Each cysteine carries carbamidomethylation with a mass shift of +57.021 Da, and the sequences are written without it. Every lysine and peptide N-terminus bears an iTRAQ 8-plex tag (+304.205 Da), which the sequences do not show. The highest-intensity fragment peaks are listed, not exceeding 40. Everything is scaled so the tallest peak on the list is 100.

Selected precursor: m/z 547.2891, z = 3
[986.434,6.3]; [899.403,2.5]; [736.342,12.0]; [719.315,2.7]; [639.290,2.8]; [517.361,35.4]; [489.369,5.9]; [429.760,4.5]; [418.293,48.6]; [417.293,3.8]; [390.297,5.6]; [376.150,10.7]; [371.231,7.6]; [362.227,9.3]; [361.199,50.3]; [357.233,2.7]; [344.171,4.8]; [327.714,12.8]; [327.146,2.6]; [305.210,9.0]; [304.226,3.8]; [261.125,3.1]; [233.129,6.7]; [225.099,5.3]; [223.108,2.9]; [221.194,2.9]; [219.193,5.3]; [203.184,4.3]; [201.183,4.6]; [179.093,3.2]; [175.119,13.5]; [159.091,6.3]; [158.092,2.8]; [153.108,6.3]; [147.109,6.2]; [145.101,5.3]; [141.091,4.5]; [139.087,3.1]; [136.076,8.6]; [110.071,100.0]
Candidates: {"LVHSYPYDWR": "99%"}
PTMs: only the fixed ones; Cleavages seen: 8 of 9; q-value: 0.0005
Peak identities: 110.071 is imm(H), 136.076 is imm(Y), 158.092 is y1-NH3, 159.091 is imm(W), 175.119 is y1, 225.099 is HS internal, 233.129 is YP-CO internal, 261.125 is YP internal, 305.210 is whole tag, 327.714 is b3++, 344.171 is y2-NH3, 361.199 is y2, 362.227 is b4-H2O++, 371.231 is b4++, 376.150 is PYD internal, 390.297 is a1, 418.293 is b1, 489.369 is a2, 517.361 is b2, 639.290 is y4, 719.315 is y5-NH3, 736.342 is y5, 899.403 is y6, 986.434 is y7

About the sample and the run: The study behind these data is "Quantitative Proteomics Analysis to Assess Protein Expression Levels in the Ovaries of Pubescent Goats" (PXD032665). The origin of the sample is Capra hircus. Sample details: strain: Anhui white goat; material: ovary; itraq mix: prepubertal and pubertal ovaries. Digested with trypsin. The mass spectrometer was Q Exactive HF.